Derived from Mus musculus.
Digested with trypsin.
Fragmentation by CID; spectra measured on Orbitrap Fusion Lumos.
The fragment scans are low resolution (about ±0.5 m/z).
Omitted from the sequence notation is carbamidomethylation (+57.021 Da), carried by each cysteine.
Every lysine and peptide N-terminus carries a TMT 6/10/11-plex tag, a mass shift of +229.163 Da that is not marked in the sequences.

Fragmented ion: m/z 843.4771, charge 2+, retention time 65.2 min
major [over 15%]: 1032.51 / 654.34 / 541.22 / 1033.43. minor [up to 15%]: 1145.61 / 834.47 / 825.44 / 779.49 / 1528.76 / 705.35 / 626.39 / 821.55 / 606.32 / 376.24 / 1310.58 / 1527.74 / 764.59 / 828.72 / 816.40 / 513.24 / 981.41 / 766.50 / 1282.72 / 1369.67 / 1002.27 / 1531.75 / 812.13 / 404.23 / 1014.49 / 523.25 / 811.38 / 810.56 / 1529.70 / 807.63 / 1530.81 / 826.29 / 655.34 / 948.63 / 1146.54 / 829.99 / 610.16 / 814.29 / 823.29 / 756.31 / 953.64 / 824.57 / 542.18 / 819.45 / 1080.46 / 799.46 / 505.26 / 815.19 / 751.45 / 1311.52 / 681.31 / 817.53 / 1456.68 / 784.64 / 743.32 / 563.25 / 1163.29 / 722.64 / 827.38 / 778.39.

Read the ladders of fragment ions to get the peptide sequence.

The precursor's neutral mass is 1684.940 Da, given m/z 843.4771 and charge 2+.

y series, read from the C-terminus, starting from water plus a proton (19.018):
y1 376.24: +357.22 = K(+229.16)
y2 505.26: +129.02 = E
y3 606.32: +101.06 = T
y4 705.35: +99.03 = V
y(n) 1032.51: +327.16 = a gap of unknown composition
y(n) 1145.61: +113.10 = L/I
y(n) 1369.67: +224.06 = possibly H + S (order not shown)
The last y ion falls 316.28 short of MH+, which corresponds to S with the terminal +229.16

Here is the b series, read from the N-terminus and starting from a proton (1.007):
b2 404.23: +403.22 = a gap consistent with S + S, after taking off the terminal +229.16
b3 541.22: +136.99 = H
b4 654.34: +113.12 = L/I
b5 751.45: +97.11 = P
b7 981.41: +229.96 = possibly D + D, or E + T, or M + V (order not shown)
b8 1080.46: +99.05 = V
b10 1310.58: +230.12 = possibly D + D, or E + T, or M + V (order not shown)
The gap from the last b ion to the whole peptide (MH+, less water) is 357.36, which corresponds to K(+229.16)

Joining the ladders at b 404.23 and y 1369.67: 86.95 = S

These steps get as far as SSHLP[gap 229.96]VTEK, leaving the gaps open. Each L may be isoleucine.

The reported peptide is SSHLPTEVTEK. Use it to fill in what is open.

- TE: calculated 230.090, observed 229.96
Peptide mass: 1684.940 Da (calculated).

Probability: 99%
Peaks accounted for: y1 376.24, b2 404.23, y2 505.26, a3 513.24, b3-H2O 523.25, b3 541.22, b3 isotope 542.18, y3 606.32, a4 626.39, b4 654.34, b4 isotope 655.34, y4 705.35, b5 751.45, y5-H2O 816.40, y5-H2O isotope 817.53, b7 981.41, y7-H2O 1014.49, y7 1032.51, y7 isotope 1033.43, b8 1080.46, y8 1145.61, y8 isotope 1146.54, b10 1310.58, b10 isotope 1311.52, y10 1369.67